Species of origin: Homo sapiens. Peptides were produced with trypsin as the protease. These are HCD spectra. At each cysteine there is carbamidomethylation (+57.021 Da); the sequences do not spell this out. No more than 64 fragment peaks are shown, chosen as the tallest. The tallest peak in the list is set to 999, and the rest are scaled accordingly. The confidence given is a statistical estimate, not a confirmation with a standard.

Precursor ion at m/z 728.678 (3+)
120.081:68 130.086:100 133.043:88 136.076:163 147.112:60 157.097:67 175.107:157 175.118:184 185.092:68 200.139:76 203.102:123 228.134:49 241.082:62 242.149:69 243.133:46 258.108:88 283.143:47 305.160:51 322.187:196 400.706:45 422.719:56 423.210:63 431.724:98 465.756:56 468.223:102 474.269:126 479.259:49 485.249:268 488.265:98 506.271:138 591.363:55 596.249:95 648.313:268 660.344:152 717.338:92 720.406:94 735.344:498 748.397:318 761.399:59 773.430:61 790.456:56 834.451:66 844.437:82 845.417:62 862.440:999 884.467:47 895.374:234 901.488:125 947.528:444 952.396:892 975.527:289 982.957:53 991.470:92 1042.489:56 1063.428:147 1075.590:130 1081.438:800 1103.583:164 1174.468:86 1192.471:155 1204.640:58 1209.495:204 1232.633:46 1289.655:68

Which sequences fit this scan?
TTFRIENLQEGCSYYFR, probability 0.99

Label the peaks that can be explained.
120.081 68 Imm-F
130.086 100 none
133.043 88 Imm-C(cam)
136.076 163 Imm-Y
147.112 60 none
157.097 67 none
175.107 157 a2
175.118 184 y1
185.092 68 b2-H2O
200.139 76 internal NL-CO
203.102 123 b2
228.134 49 internal NL
241.082 62 none
242.149 69 internal LQ
243.133 46 internal IE
258.108 88 internal QE
283.143 47 none
305.160 51 y2-NH3
322.187 196 y2
400.706 45 none
422.719 56 b7-H2O^2+
423.210 63 b7-NH3^2+
431.724 98 b7^2+
465.756 56 none
468.223 102 y3-NH3
474.269 126 none
479.259 49 b8-H2O^2+
485.249 268 y3
488.265 98 b8^2+
506.271 138 b4
591.363 55 none
596.249 95 y9-H2O^2+
648.313 268 y4
660.344 152 none
717.338 92 y5-H2O
720.406 94 a6
735.344 498 y5
748.397 318 b6
761.399 59 none
773.430 61 none
790.456 56 none
834.451 66 none
844.437 82 b7-H2O
845.417 62 b7-NH3
862.440 999 b7
884.467 47 none
895.374 234 y6
901.488 125 none
947.528 444 a8
952.396 892 y7
975.527 289 b8
982.957 53 y15-NH3^2+
991.470 92 y15^2+
1042.489 56 none
1063.428 147 y8-H2O
1075.590 130 a9
1081.438 800 y8
1103.583 164 b9
1174.468 86 none
1192.471 155 y9-NH3
1204.640 58 none
1209.495 204 y9
1232.633 46 b10
1289.655 68 b11

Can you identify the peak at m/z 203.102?
At m/z 203.102: b2, corresponding to the first 2 residues (TT), charge 1+.

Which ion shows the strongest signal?
m/z 862.440 is due to b7, that is, the first 7 residues (TTFRIEN), charge 1+.

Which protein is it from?
Titin (TTN, Q8WZ42), residues 26182 to 26198.